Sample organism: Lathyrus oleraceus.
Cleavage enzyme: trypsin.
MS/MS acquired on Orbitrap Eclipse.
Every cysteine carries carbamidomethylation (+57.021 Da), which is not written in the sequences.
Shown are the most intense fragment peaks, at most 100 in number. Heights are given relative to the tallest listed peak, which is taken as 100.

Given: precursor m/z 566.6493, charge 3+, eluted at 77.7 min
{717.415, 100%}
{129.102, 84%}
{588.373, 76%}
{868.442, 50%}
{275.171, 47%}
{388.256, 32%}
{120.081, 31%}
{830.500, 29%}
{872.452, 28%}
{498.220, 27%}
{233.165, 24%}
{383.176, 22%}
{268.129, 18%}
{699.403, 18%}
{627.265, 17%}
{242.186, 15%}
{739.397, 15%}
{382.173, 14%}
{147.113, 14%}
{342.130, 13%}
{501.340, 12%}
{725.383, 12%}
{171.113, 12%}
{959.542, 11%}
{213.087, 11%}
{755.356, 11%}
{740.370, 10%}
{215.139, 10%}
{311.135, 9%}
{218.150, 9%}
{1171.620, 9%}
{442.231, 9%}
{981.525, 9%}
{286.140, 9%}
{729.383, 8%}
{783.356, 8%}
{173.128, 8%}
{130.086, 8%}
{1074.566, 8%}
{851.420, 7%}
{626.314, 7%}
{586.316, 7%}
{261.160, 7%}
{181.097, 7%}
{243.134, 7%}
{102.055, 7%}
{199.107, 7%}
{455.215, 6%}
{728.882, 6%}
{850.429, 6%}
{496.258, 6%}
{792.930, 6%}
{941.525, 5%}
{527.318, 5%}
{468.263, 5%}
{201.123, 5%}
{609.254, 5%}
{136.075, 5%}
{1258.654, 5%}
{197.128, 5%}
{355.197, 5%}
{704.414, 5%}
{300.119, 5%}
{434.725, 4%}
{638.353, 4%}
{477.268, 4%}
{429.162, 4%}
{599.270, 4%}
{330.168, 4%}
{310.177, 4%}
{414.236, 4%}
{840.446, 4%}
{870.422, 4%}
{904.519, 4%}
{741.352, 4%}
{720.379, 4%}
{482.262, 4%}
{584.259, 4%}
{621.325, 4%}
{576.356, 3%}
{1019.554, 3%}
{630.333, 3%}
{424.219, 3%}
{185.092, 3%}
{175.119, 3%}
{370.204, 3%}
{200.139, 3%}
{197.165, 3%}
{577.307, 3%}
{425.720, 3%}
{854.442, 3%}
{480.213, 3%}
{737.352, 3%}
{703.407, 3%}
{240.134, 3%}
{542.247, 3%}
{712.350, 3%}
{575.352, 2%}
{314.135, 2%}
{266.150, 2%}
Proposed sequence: IKPTSPDELESLLGAK (prob. 99%)
Mods: none
Mass error: +0.8 ppm
Bond coverage: 14 of 15
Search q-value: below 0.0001
Assignments:
102.06	Imm-E
129.10	y1-H2O
130.09	y1-NH3
147.11	y1
171.11	internal LG
181.10	internal PT-H2O
185.09	internal SP
199.11	internal PT
200.14	y2-H2O
201.12	y2-NH3
213.09	internal PD
215.14	internal EL-CO
218.15	y2
242.19	b2
243.13	internal EL
268.13	internal PTS-H2O
275.17	y3
286.14	internal PTS
300.12	internal SPD
330.17	internal LES
342.13	internal PDE
370.20	b7^2+
388.26	y4
414.24	internal KPTS
425.72	b8-H2O^2+
429.16	internal SPDE
434.73	b8^2+
455.22	internal PDEL
482.26	b9-H2O^2+
498.22	internal PTSPD
501.34	y5
527.32	b5
577.31	y11-H2O^2+
584.26	internal PDELE
586.32	y11^2+
588.37	y6
627.27	internal PTSPDE
699.40	y7-H2O
717.42	y7
728.88	y14^2+
729.38	y14^2+ iso1
739.40	b7
792.93	y15^2+
830.50	y8
840.45	a8
850.43	b8-H2O
851.42	b8-NH3
868.44	b8
941.53	y9-H2O
959.54	y9
981.53	b9
1074.57	y10
1171.62	y11
1258.65	y12